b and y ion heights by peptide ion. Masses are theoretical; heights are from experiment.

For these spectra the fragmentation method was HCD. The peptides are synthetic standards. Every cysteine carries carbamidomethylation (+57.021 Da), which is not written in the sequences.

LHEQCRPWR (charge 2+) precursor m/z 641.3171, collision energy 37
175.119 460 y1
251.150 999 b2
380.193 300 b3
451.724 220 y6++
458.251 430 y3
508.251 70 b4
516.246 80 y7++
584.775 360 y8++
824.383 100 b6
1031.484 80 y7
1107.515 80 b8

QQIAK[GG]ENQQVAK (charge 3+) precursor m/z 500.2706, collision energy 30
147.113 709 y1
218.150 999 y2
257.124 320 b2
317.218 450 y3
344.193 80 y6++
441.246 100 b4
445.277 430 y4
463.738 80 b7++
529.783 599 y8++
565.302 769 y9++
573.336 460 y5
621.844 350 y10++
687.378 959 y6
816.421 959 y7
1058.559 70 y8
1129.596 70 y9

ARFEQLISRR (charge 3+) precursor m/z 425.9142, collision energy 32
175.119 652 y1
228.146 130 b2
266.172 87 y4++
316.661 87 b5++
322.714 43 y5++
386.743 217 y6++
418.252 348 y3
451.264 174 y7++
504.257 565 b4
524.799 999 y8++
531.336 130 y4
551.312 130 b9++
602.849 43 y9++
632.315 782 b5
644.420 43 y5
745.399 391 b6

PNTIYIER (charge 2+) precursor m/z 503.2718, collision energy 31
175.119 350 y1
212.103 599 b2
304.162 80 y2
313.151 330 b3
417.246 200 y3
426.235 110 b4
580.309 999 y4
589.298 240 b5
693.393 400 y5
702.382 170 b6
794.441 919 y6
908.484 909 y7

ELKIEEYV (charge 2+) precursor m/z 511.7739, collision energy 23
118.086 999 y1
243.134 60 b2
281.150 579 y2
371.229 40 b3
410.192 40 y3
453.234 70 b7++
484.313 30 b4
539.235 20 y4
613.356 80 b5
652.319 20 y5
742.398 599 b6
780.414 220 y6
905.461 529 b7